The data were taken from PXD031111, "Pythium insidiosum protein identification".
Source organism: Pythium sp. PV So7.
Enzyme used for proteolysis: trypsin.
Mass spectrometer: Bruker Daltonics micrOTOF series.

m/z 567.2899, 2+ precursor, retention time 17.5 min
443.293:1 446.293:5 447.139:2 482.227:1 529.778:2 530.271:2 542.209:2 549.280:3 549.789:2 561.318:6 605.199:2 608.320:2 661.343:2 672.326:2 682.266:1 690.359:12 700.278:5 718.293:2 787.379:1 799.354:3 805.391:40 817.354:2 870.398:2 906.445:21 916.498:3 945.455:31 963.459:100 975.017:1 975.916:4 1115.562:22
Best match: GLGTDEDSLVK
Certainty: 0.99
Modified residues: none
Molecular formula: C47H80N12O20
Calculated mass: 1132.5612 Da
Precursor mass error: +3.6 ppm
Source protein: Annexin (P43SY_001943, A0AAD5LT56)
Location: 37-47
Precursor neutral mass: 1132.565 Da
Stretches of unproven order: G1-L2, S8-K11
Peak identities:
m/z 446.293: y(4)
m/z 482.227: y(9)^2
m/z 529.778: y(10)-18^2
m/z 530.271: y(10)-17^2
m/z 561.318: y(5)
m/z 690.359: y(6)
m/z 787.379: y(7)-18
m/z 805.391: y(7)
m/z 870.398: b(9)-18
m/z 906.445: y(8)
m/z 945.455: y(9)-18
m/z 963.459: y(9)